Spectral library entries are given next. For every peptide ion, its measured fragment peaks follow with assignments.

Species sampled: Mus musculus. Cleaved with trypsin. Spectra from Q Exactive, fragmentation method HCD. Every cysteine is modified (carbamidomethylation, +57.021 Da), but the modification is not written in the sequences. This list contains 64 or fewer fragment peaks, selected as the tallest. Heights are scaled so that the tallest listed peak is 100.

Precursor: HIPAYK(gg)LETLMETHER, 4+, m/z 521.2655
147.113 6
165.102 7
169.097 12 int. PA
175.119 13 y1
178.134 12
185.165 5
187.144 15 int. TL-28
199.180 10
203.102 5 int. ET-28
213.087 6 int. ET-18
215.139 24 int. TL
217.136 5
219.149 8
221.114 8 y3^2
223.155 100 a2
227.176 5
231.097 5 int. ET
243.133 17 int. LE
251.150 100 b2
271.638 8 y4^2
276.134 7
304.162 14 y2
310.175 5
326.171 11 int. LET-18
332.160 5 int. PAY
344.179 10 int. LET
349.187 28
375.208 5
401.681 12 y6^2
412.724 5 b6^2
419.240 15 b4
441.220 22 y3
458.220 11 y7^2
481.916 6
492.758 5
493.006 10
499.738 5 y8-18^2
508.746 20 y8^2
542.268 37 y4
555.263 6
564.260 19 y9-18^2
573.269 19 y9^2
573.627 6
574.294 11 int. PAYK(gg)
582.303 13 b5
592.635 4
599.332 23
604.366 6
611.299 5 y14^3
611.640 8
620.800 5 y10-18^2
629.808 21 y10^2
653.323 5
659.385 7
671.310 53 y5
687.383 7 int. PAYK(gg)L
765.425 6
766.426 14
802.351 62 y6
824.442 6 b6
915.434 23 y7
916.450 7 y14^2
1016.484 24 y8
1145.528 6 y9
Probability correct: 0.99

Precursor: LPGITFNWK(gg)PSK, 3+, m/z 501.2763
104.053 5
110.071 11
115.051 5
120.081 37 imm F
129.102 26 y1-18
130.065 21
130.086 10 y1-17
136.075 6
141.102 9
143.118 8 int. GI-28
147.113 18 y1
155.081 15 int. PG
159.091 40 imm W
171.113 5 int. GI
173.128 5
175.119 3
183.149 10 a2
185.092 4 int. PS
211.143 7 b2
221.128 6
234.145 20 y2
240.171 7 a3
268.165 15 b3
271.139 4
300.171 2
313.186 7 y3-18
331.197 100 y3
351.203 12
353.254 5 a4
363.167 2 int. TFN
369.213 6 int. PGIT
380.210 3 y5^2
381.249 4 b4
388.215 4
425.566 6
429.226 3 int. WK(gg)
438.899 3
444.576 6
445.240 4
457.907 11
464.287 5 b5-18
482.296 5 b5
498.274 6
516.283 5 int. PGITF
521.259 2
543.263 4 int. NWK(gg)
546.319 4
573.335 25 y4
602.859 6
613.300 5
629.357 4 b6
630.325 5 int. PGITFN
637.841 8
666.858 4
686.357 2 y11-17^2
694.870 6 y11^2
743.411 6 b7
759.412 13 y5
816.403 5
873.453 7 y6
929.477 4 b8
946.513 8
1020.521 2 y7
1121.559 4 y8
Probability correct: 0.99

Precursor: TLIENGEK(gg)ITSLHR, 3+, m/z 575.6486
120.081 5
129.102 2
133.043 1
136.075 6
141.102 2
143.117 5
169.133 1
175.119 13 y1
185.165 5
187.144 100 a2
199.180 6
203.103 1
213.160 2
215.139 40 b2
215.158 2
243.134 7 int. IE
301.114 2 int. ENG
312.180 9 y2
328.226 2 b3
425.263 7 y3
484.786 3 y7^2
495.273 2 y4-17
502.260 1
509.776 2
512.293 17 y4
537.279 5
577.814 8 y9^2
613.340 40 y5
626.327 5 y10-17^2
634.838 14 y10^2
681.843 3
690.358 13 y11-18^2
690.848 6 y11-17^2
698.878 5 b12-17^2
699.360 13 y11^2
726.427 24 y6
737.899 2
747.387 2 y12-17^2
755.901 22 y12^2
776.408 2
785.373 3
968.571 12 y7
1154.631 6 y9
1268.667 3 y10
Probability correct: 0.99

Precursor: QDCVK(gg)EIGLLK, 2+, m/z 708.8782
101.071 7 a1
110.071 12
120.081 5
129.102 35 y1-18
130.086 14 y1-17
133.043 34 imm C(cam)
136.076 6
141.101 4
147.113 29 y1
157.061 14
159.091 4
159.112 4
169.097 6
175.119 49
220.075 25
230.059 27
232.112 4
240.135 4
248.069 48
258.123 4
260.106 5
260.196 21 y2
290.078 5
312.177 38
319.142 6
329.127 54
347.138 29
359.098 4
387.097 19 b3-17
404.123 4 b3
425.257 4
430.302 24 y4
482.284 41
507.166 6
535.761 30
543.385 16 y5
585.294 26
587.334 4 y9^2
628.808 15
643.340 15
651.804 19
667.400 4
672.429 18 y6
680.308 5
688.833 4
699.861 26
700.319 21
724.417 6
731.814 4
768.461 4
781.442 63
796.429 5
805.418 4
910.484 45
914.568 24 y7
1052.492 6
1053.478 6
1070.515 100
1135.628 5
1136.621 5
1169.581 30
1170.569 14
1173.656 5 y9
1242.525 6
Probability correct: 0.99